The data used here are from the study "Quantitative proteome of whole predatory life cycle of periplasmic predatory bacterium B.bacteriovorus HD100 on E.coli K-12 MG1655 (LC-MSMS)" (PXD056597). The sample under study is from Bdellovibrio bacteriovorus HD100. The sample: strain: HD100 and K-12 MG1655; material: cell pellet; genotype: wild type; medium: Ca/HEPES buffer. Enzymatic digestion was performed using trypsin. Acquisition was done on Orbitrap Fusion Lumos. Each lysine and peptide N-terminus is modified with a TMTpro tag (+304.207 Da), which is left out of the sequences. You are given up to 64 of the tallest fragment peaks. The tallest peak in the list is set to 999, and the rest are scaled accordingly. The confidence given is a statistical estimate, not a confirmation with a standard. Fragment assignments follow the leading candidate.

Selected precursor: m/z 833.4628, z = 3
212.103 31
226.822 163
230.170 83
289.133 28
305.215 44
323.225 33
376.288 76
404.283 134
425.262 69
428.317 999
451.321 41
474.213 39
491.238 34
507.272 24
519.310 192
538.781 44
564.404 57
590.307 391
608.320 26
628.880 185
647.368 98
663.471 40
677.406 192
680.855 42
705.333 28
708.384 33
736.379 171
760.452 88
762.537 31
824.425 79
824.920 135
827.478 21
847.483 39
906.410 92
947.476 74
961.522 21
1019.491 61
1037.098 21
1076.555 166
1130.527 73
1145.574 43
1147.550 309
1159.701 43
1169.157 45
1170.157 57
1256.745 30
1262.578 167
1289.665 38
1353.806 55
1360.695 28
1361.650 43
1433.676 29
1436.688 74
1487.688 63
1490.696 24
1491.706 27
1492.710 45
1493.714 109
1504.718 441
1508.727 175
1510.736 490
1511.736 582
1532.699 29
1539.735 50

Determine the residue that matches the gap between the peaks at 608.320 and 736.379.
The match is glutamine (Q): gap 128.059, residue mass 128.059.

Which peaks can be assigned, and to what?
y_1 = 451.321; y_2 = 564.404; y_3 = 663.471; y_4 = 762.537; y_8 = 1159.701; y_9 = 1256.745; y_9 2+ = 628.880; y_10 = 1353.806; y_10 2+ = 677.406; b_2 = 507.272; b_3 = 608.320; b_4 = 736.379; b_6 = 947.476; b_8 = 1145.574; b_3-H2O = 590.307; a_4 = 708.384; cleaved tag = 305.215

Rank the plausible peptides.
SDTQPNPTPPPNADVVLK - almost certain
Apparently also in the isolation window: VDQLSNDVNAMR (2+), giving y_4 = 491.238; b_2 = 519.310; b_3 = 647.368; y_6 = 705.333; b_4 = 760.452; b_5 = 847.483; y_8 = 906.410; b_6 = 961.522; y_9 = 1019.491; b_7 = 1076.555; y_10 = 1147.550; y_11 = 1262.578; b_9 = 1289.665; b_10 = 1360.695